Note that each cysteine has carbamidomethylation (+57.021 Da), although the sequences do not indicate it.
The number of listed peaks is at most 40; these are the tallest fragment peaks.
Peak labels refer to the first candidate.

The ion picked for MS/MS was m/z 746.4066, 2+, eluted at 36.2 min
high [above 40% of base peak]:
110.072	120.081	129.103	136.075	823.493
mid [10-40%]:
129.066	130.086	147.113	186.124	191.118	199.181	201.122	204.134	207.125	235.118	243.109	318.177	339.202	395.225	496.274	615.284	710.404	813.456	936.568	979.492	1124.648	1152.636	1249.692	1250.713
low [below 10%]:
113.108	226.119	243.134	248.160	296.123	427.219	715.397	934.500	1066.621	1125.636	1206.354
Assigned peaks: {"y(1) +K": 147.11, "y(2) +T": 248.16, "y(3) +F": 395.23, "y(4) +T": 496.27, "y(6) +TL": 710.40, "y(7) +L": 823.49, "y(8) +I": 936.57, "y(10) +SE": 1152.64, "y(11) +P": 1249.69, "b(2) +GA": 129.07, "b(3) +N": 243.11, "y(1)-18": 129.10, "y(1)-17": 130.09, "b(10)-17": 979.49, "int. EI": 243.13, "int. PSEI": 427.22, "imm. F": 120.08}
Ranked matches: {"GANPSEILTLTFTK": "99%"}
Mods: none; Chemical formula: C67H110N16O22; Theoretical neutral mass: 1490.7981 Da; Precursor mass error: +0.4 ppm; Bond coverage: 10 of 13; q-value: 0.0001; Measured neutral mass: 1490.799 Da; Stretches of unproven order: G1-A2, S5-E6, T9-L10

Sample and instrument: Experimental condition: organism: Helicobacter pylori. Cleaved with trypsin.